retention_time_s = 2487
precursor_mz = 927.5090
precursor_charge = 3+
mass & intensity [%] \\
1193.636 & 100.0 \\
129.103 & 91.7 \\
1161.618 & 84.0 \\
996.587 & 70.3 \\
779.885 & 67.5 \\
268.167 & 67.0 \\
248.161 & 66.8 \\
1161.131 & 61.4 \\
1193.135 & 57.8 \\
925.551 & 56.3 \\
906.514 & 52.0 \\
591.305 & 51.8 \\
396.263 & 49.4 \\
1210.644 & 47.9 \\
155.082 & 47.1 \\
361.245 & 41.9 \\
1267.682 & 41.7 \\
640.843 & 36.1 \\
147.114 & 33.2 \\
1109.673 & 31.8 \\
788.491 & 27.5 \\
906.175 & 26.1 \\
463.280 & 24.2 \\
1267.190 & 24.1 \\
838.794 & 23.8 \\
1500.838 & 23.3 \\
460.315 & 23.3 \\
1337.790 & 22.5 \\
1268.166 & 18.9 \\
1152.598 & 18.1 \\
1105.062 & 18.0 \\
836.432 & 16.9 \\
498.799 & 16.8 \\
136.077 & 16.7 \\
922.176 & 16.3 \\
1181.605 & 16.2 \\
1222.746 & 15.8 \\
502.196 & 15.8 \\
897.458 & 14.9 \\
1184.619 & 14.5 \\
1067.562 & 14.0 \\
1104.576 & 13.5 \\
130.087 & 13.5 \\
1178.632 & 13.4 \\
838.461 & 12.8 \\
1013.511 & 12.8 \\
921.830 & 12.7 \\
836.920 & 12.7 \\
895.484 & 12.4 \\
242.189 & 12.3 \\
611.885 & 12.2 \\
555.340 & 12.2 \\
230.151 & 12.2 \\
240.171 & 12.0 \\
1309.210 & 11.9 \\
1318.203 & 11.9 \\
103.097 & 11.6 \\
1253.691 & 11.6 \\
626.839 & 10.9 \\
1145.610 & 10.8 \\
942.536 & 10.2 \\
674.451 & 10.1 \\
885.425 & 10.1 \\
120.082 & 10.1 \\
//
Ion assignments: 147.114 = y1, 248.161 = y2, 361.245 = y3, 460.315 = y4, 674.451 = y6, 788.491 = y7, 925.551 = y8, 463.280 = y8++, 996.587 = y9, 498.799 = y9++, 1109.673 = y10, 555.340 = y10++, 1222.746 = y11, 611.885 = y11++, 1337.790 = y12, 1500.838 = y13, 942.536 = y17++, 1193.135 = y22++, 838.461 = y23+++, 155.082 = b2, 268.167 = b3, 396.263 = b4, 897.458 = b9, 1067.562 = b11, 1181.605 = b12, 591.305 = b12++, 640.843 = b13++, 779.885 = b15++, 836.432 = b16++, 1104.576 = b21++, 1210.644 = b23++, 1267.190 = b24++, 129.103 = y1-H2O, 130.087 = y1-NH3, 230.151 = y2-H2O, 1184.619 = y22-NH3++, 1152.598 = b22-NH3++, 1309.210 = b25-NH3++, 240.171 = a3, 921.830 = precursor-NH3+++, 242.189 = int IK, 502.196 = int PMSAD, 136.077 = immonium Y, 838.794 = y23+++ isotope, 1193.636 = y22++ isotope, 1267.682 = b24++ isotope
Sequence: PGIKPMSADGLNVYDLLAHNTLVITK
Estimated confidence: near certain
Alternative assignments: none
PTMs: none
Chemical formula: C125H206N32O37S
Theoretical neutral mass: 2779.4942 Da
Error: +3.9 ppm
Bond coverage: 19 of 25
Protein match: Large ribosomal subunit protein uL4 (rplD, A0A1M6G7V7)
Residues whose order the peaks leave open: P1-G2, P5-D9, G10-L11

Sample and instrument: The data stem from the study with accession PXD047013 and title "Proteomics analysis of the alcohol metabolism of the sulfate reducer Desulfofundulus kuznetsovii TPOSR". Origin (species): Desulfofundulus sp. TPOSR. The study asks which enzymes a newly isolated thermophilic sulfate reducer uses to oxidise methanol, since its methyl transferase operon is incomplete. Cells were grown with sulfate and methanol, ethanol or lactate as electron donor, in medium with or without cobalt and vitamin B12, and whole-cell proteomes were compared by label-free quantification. Conditions of this sample: strain: TPOSR (DSM 110707); genome: GCF_011393055.1; material: cells; treatment: lactate (20 mM) as electron donor; time: mid-exponential phase. Proteins were proteolysed with trypsin. MS2 spectra: HCD, acquired on Orbitrap Exploris 480.